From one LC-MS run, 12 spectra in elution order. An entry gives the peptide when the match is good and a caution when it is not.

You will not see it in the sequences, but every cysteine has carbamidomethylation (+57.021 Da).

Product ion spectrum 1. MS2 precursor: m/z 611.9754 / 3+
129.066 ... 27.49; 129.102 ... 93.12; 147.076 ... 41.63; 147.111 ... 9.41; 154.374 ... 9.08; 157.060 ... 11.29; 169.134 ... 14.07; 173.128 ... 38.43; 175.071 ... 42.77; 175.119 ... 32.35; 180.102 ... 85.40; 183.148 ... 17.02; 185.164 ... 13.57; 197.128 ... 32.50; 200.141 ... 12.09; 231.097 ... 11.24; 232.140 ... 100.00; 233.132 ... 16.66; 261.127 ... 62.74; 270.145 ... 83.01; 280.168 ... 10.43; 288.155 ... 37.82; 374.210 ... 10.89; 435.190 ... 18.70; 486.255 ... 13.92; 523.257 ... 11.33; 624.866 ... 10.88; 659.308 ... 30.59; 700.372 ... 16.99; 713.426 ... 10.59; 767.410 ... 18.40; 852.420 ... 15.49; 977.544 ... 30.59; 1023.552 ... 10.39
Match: SSLM(+15.99)LLSDGVRPSNEGR
Estimated probability: 90%
Other possibilities: none found
Precursor error: -0.4 ppm
Cleavages seen: 7 of 16
Marked peaks: 147.076 a2; 157.060 b2-H2O; 175.071 b2; 175.119 y1; 232.140 y2; 233.132 int LM(+15.99)-CO; 261.127 int LM(+15.99); 270.145 b3-H2O; 288.155 b3; 374.210 int LM(+15.99)L; 435.190 b4; 486.255 y9++; 659.308 y6; 700.372 y13++

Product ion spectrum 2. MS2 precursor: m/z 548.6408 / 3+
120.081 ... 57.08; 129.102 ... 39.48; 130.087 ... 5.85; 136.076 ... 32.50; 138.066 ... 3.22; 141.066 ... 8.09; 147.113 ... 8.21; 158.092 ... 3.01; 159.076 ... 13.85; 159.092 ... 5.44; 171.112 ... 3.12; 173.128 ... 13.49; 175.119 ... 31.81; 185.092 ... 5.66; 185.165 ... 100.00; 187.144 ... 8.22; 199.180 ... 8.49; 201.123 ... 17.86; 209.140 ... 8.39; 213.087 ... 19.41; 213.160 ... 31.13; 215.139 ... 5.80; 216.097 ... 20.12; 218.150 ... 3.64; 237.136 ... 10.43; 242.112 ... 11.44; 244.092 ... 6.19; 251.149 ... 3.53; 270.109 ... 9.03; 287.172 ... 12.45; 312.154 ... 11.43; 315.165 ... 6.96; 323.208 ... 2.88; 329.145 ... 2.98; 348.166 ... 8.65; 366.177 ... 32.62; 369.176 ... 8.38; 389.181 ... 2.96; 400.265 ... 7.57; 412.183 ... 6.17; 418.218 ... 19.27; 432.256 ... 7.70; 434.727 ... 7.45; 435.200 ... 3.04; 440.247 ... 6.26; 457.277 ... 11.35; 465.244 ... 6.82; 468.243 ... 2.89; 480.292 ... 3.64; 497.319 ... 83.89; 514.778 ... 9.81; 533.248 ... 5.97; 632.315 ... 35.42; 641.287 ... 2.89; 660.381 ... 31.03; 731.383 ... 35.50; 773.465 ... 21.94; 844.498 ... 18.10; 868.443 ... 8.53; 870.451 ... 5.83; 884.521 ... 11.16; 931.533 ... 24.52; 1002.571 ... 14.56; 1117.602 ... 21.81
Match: VLTGGVDASALYPPKR
Estimated probability: 99%
Other possibilities: none found
Precursor error: -2.2 ppm
Cleavages seen: 10 of 15
Marked peaks: 136.076 immonium Y; 141.066 int TG-H2O; 158.092 y1-NH3; 159.076 int TG; 175.119 y1; 185.165 a2; 187.144 int LT-CO; 213.160 b2; 215.139 int LT; 216.097 int TGG; 315.165 int TGGV; 323.208 int PPK; 329.145 int GGVD; 400.265 y3; 480.292 y4-NH3; 497.319 y4; 660.381 y5; 773.465 y6; 844.498 y7; 931.533 y8; 1002.571 y9; 1117.602 y10

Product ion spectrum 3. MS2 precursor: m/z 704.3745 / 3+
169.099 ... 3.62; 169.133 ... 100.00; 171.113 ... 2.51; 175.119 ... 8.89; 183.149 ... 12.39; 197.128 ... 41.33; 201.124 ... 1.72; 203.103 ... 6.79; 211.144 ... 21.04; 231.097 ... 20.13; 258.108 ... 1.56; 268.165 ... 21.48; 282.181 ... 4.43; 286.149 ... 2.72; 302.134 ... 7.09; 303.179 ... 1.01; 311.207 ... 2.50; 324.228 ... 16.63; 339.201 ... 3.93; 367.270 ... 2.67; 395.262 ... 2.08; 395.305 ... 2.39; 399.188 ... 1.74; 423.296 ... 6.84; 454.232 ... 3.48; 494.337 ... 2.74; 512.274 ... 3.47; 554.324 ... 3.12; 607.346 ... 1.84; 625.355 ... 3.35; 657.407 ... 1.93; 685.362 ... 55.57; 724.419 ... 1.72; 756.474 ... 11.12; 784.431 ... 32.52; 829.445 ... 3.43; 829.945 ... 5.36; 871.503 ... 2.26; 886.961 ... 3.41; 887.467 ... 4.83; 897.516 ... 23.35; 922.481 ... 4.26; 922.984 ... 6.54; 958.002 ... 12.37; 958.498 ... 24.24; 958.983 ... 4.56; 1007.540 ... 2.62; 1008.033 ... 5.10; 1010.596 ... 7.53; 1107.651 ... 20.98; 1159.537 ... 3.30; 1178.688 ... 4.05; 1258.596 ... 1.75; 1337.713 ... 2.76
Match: PVAADTTTPRTEDVAALVQR
Estimated probability: 99%
Other possibilities: none found
Precursor error: -0.1 ppm
Cleavages seen: 10 of 19
Marked peaks: 169.133 a2; 171.113 int VA; 175.119 y1; 197.128 b2; 203.103 int TT; 258.108 int AAD; 268.165 b3; 286.149 y2-NH3; 303.179 y2; 311.207 a4; 339.201 b4; 454.232 b5; 657.407 y6; 756.474 y7; 829.445 y15++; 829.945 y15++ 13C; 871.503 y8; 886.961 y16++; 887.467 y16++ 13C; 922.481 y17++; 922.984 y17++ 13C; 958.002 y18++; 958.498 y18++ 13C; 1007.540 y19++; 1008.033 y19++ 13C; 1337.713 y12-NH3
Probably co-isolated: TEAPLIVPSTAGPR [z=2] - 231.097 b2; 302.134 b3; 399.188 b4; 512.274 b5; 625.355 b6; 685.362 y7; 784.431 y8; 897.516 y9; 1010.596 y10; 1107.651 y11; 1178.688 y12

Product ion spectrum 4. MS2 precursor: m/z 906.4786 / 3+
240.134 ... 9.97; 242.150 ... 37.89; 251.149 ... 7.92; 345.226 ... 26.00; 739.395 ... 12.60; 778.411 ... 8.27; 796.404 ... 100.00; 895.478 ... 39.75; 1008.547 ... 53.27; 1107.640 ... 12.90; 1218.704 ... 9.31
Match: LQKEANQLWENQQVLVGHAADVAR
Estimated probability: 90%
Other possibilities: none found
Precursor error: +3.5 ppm
Cleavages seen: 7 of 23
Marked peaks: 242.150 b2; 345.226 y3; 739.395 y7; 778.411 y8-H2O; 796.404 y8; 895.478 y9; 1008.547 y10; 1107.640 y11

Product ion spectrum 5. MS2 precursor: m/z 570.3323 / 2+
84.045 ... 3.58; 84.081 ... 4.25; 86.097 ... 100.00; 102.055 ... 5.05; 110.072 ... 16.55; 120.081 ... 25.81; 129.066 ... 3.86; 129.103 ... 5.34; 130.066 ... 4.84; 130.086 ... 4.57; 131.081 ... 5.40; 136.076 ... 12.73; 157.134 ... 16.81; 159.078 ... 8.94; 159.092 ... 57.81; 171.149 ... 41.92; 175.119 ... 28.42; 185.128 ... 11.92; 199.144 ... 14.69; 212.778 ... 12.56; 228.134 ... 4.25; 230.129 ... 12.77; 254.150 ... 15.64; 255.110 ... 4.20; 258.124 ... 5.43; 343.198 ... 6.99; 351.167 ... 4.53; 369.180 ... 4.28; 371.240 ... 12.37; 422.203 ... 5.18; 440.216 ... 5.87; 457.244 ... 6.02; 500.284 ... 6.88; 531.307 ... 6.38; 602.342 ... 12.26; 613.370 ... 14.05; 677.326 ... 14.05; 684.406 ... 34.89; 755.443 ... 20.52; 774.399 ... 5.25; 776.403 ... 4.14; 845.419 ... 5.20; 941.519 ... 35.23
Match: VVWAALEPVR
Estimated probability: 99%
Other possibilities: none found
Precursor error: +0.1 ppm
Cleavages seen: 7 of 9
Marked peaks: 84.045 immonium E-H2O; 86.097 immonium L/I; 102.055 immonium E; 157.134 int AL-CO; 159.092 immonium W; 171.149 a2; 175.119 y1; 185.128 int AL; 199.144 b2; 230.129 int WA-CO; 258.124 int WA; 371.240 y3; 500.284 y4; 613.370 y5; 684.406 y6; 755.443 y7; 941.519 y8

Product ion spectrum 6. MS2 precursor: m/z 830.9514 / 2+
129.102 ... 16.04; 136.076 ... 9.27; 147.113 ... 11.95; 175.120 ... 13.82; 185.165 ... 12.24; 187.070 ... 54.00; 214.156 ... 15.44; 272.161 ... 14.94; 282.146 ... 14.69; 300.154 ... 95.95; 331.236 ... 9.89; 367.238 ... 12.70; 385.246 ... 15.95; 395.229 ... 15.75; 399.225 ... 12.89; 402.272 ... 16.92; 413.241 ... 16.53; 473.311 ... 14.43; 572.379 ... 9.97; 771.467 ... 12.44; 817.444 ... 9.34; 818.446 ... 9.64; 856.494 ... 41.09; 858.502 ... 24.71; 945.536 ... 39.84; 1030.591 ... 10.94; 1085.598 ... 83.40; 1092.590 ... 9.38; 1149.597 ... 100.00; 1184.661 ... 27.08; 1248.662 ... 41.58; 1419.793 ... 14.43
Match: EGLLVGM(+15.99)SSGAAVAAALK
Estimated probability: 99%
Other possibilities: none found
Precursor error: +1.0 ppm
Cleavages seen: 13 of 17
Marked peaks: 129.102 y1-H2O; 147.113 y1; 187.070 b2; 272.161 a3; 282.146 b3-H2O; 300.154 b3; 331.236 y3; 385.246 y4-NH3; 395.229 b4-H2O; 402.272 y4; 413.241 b4; 473.311 y5; 572.379 y6; 771.467 y9; 858.502 y10; 945.536 y11; 1085.598 y13-CH4SO; 1092.590 y12; 1149.597 y13; 1184.661 y14-CH4SO; 1248.662 y14

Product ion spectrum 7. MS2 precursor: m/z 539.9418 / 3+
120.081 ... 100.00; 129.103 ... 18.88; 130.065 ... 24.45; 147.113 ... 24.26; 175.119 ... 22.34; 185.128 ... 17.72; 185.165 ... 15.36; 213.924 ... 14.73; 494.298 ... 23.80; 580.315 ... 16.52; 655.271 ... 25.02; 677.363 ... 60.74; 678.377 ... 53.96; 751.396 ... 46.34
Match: NPADAADLVQETFVK
Estimated probability: 90%
Other possibilities: none found
Precursor error: -0.6 ppm
Cleavages seen: 4 of 14
Marked peaks: 120.081 immonium F; 129.103 y1-H2O; 147.113 y1; 494.298 y4; 655.271 b7; 751.396 y6

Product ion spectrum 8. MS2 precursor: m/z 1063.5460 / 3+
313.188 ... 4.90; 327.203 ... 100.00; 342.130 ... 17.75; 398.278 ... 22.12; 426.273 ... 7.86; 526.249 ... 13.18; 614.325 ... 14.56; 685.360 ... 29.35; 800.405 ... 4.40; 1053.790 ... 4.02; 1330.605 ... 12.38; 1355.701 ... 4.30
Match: IVNVPEDLAPDELTAEKAQELIDAPVAGDR
Estimated probability: 60%
Other possibilities: none found
Marked peaks: 313.188 int VNV; 327.203 b3; 342.130 int PED; 398.278 a4; 426.273 b4; 526.249 int PEDLA; 614.325 y6; 685.360 y7

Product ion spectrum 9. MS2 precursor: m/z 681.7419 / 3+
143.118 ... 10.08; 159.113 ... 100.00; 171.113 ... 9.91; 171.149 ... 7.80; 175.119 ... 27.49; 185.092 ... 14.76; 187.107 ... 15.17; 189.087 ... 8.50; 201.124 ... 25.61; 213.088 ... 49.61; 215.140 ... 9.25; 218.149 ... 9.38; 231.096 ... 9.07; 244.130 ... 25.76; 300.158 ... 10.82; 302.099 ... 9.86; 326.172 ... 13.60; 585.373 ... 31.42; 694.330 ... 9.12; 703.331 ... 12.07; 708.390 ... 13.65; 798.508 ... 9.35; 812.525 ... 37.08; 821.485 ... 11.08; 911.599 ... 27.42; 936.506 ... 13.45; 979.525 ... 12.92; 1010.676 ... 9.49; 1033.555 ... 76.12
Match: IKTLSLGVVVPDITFELAK
Estimated probability: 90%
Other possibilities: none found
Precursor error: +0.6 ppm
Cleavages seen: 7 of 18
Marked peaks: 201.124 y2-NH3; 218.149 y2; 326.172 int PDI; 703.331 int PDITFE; 708.390 y6; 812.525 b8; 821.485 y7; 911.599 b9; 936.506 y8; 1010.676 b10; 1033.555 y9

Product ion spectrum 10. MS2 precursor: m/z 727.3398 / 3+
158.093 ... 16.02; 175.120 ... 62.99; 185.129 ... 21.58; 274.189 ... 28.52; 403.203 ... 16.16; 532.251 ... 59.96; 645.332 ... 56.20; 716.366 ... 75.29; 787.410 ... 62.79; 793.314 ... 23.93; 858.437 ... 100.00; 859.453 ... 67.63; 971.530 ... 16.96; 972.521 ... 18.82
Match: EHDDPGAAVDAMLAAALENGGR
Estimated probability: 90%
Other possibilities: none found
Precursor error: +0.5 ppm
Cleavages seen: 9 of 21
Marked peaks: 158.093 y1-NH3; 175.120 y1; 185.129 int LA; 403.203 y4; 532.251 y5; 645.332 y6; 716.366 y7; 787.410 y8; 793.314 b8; 858.437 y9; 971.530 y10

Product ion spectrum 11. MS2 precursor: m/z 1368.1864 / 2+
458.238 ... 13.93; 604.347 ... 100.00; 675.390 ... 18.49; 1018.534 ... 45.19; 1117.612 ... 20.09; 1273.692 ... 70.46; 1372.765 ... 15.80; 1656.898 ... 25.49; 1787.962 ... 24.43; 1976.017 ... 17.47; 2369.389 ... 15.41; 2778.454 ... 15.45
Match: MIDGLETGMMGLNVGVVSNAAAPFGGVK
Estimated probability: 90%
Other possibilities: none found
Precursor error: +3.3 ppm
Cleavages seen: 9 of 27
Marked peaks: 604.347 y6; 675.390 y7; 1018.534 y11; 1117.612 y12; 1273.692 y14; 1372.765 y15; 1656.898 y18; 1787.962 y19; 1976.017 y21

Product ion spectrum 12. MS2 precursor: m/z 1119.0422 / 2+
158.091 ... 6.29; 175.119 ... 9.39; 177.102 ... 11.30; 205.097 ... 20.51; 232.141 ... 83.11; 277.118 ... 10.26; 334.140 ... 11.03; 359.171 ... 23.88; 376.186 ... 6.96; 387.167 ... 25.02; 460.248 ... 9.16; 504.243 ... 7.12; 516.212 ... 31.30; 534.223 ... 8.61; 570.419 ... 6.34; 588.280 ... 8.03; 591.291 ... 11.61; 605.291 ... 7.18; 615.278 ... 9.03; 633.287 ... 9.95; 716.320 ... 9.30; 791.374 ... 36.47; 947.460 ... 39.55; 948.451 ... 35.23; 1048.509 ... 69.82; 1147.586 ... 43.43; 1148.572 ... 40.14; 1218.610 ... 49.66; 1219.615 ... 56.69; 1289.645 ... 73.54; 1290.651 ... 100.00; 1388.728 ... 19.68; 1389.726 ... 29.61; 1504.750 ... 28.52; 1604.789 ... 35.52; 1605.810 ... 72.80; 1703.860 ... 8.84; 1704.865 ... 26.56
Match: EAGFEVTDVAAVTGVAEMLDGR
Estimated probability: 99%
Other possibilities: none found
Precursor error: +0.8 ppm
Cleavages seen: 13 of 21
Marked peaks: 158.091 y1-NH3; 175.119 y1; 177.102 int GF-CO; 205.097 int GF; 232.141 y2; 277.118 int FE; 334.140 int GFE; 376.186 int FEV; 387.167 b4-H2O; 460.248 y4; 516.212 b5-H2O; 534.223 b5; 591.291 y5; 605.291 a6; 615.278 b6-H2O; 633.287 b6; 716.320 b7-H2O; 791.374 y7; 947.460 y9; 1048.509 y10; 1147.586 y11; 1218.610 y12; 1219.615 y12 13C; 1289.645 y13; 1290.651 y13 13C; 1388.728 y14; 1389.726 y14 13C; 1604.789 y16; 1703.860 y17

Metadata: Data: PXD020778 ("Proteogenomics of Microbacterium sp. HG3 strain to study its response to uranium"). The sample derives from Microbacterium sp. The sample: strain: HG3. Enzyme used for proteolysis: trypsin. Instrument of acquisition: Q Exactive HF.